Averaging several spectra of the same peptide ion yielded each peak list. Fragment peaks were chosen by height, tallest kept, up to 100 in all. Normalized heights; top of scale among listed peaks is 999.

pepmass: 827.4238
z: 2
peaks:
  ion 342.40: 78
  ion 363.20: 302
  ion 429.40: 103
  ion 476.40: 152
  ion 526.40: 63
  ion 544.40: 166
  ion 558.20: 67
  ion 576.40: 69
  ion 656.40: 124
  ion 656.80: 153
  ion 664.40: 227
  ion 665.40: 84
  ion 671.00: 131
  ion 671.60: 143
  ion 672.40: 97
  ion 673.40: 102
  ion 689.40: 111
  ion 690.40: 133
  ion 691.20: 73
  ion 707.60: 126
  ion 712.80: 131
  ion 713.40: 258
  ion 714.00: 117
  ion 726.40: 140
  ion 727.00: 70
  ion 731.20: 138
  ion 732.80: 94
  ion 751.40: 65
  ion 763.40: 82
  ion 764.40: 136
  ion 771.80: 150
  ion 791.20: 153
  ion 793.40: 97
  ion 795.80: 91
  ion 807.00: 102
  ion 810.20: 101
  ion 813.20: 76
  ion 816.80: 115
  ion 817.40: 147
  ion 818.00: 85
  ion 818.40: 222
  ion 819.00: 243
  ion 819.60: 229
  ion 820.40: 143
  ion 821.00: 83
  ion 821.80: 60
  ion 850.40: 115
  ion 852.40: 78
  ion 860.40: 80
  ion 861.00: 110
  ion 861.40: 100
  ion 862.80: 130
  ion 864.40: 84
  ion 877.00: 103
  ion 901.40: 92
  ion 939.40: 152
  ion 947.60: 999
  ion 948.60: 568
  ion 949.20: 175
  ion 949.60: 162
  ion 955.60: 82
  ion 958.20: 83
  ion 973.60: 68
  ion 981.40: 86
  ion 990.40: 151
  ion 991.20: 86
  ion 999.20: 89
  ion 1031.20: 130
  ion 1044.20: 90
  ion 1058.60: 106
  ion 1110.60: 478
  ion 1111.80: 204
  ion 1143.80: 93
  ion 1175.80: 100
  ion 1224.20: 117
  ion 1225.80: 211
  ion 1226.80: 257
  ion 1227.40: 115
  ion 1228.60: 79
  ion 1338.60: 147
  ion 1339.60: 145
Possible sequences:
- TTILDYPSVGMITDK (prob. 99%)
Mods: none
Share of listed intensity explained: 40%
Labelled peaks: 363.20 -> y3, 476.40 -> y4, 664.40 -> y6, 763.40 -> y7, 850.40 -> y8, 947.60 -> y9, 1110.60 -> y10, 1225.80 -> y11, 1338.60 -> y12, 726.40 -> y13 2+, 429.40 -> b4, 544.40 -> b5, 707.60 -> b6, 990.40 -> b9, 526.40 -> b5-H2O, 689.40 -> b6-H2O, 973.60 -> b9-NH3, 818.40 -> p-H2O 2+, 665.40 -> y6 isotope, 948.60 -> y9 isotope, 1339.60 -> y12 isotope

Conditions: Derived from Danio rerio. Fragmentation method: CID. Fragment masses are of low resolution, good to about 0.5 m/z.